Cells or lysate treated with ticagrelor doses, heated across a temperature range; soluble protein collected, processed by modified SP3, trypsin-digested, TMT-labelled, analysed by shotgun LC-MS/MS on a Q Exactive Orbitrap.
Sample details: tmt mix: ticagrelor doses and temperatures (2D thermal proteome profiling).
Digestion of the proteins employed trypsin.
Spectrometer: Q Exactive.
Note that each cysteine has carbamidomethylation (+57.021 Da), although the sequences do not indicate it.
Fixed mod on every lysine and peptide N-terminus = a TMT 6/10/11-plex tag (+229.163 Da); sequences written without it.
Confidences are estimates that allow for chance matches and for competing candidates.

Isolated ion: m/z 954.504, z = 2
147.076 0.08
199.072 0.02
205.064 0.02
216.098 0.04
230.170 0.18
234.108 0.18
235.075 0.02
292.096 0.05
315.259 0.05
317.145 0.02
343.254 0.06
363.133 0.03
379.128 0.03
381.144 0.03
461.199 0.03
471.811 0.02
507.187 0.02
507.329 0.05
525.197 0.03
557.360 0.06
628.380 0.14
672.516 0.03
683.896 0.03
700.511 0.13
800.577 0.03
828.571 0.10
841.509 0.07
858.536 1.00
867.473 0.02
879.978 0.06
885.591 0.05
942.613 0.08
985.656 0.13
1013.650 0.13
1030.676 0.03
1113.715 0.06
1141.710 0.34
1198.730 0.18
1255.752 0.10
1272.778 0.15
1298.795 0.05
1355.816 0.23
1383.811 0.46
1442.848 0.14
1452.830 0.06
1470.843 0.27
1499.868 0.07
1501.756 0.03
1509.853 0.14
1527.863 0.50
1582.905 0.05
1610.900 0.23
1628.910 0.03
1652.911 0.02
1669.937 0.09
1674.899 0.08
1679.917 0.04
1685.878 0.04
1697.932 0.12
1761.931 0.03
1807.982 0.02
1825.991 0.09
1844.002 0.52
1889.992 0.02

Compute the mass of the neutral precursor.
(m/z − 1.00728) × 2 = 1906.993 Da.

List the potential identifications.
LKQGGAQGGQSGM(+15.99)SQ - 99%

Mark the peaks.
{"147.08": "y1", "234.11": "y2", "381.14": "y3", "525.20": "y5", "343.25": "b1", "700.51": "b2", "828.57": "b3", "885.59": "b4", "942.61": "b5", "1013.65": "b6", "1141.71": "b7", "1198.73": "b8", "1255.75": "b9", "628.38": "b9²⁺", "1383.81": "b10", "1470.84": "b11", "1527.86": "b12", "1674.90": "b13", "1761.93": "b14", "216.10": "y2-H2O", "317.15": "y3-CH4SO", "363.13": "y3-H2O", "461.20": "y5-CH4SO", "507.19": "y5-H2O", "1501.76": "y14-CH4SO", "683.90": "b10-NH3²⁺", "1452.83": "b11-H2O", "1509.85": "b12-H2O", "1610.90": "b13-CH4SO", "1697.93": "b14-CH4SO", "315.26": "a1", "672.52": "a2", "800.58": "a3", "985.66": "a6", "1113.72": "a7", "1355.82": "a10", "1442.85": "a11", "1499.87": "a12", "205.06": "internal-GM(+15.99)", "235.08": "internal-M(+15.99)S", "292.10": "internal-SGM(+15.99)", "379.13": "internal-SGM(+15.99)S", "230.17": "cleaved tag"}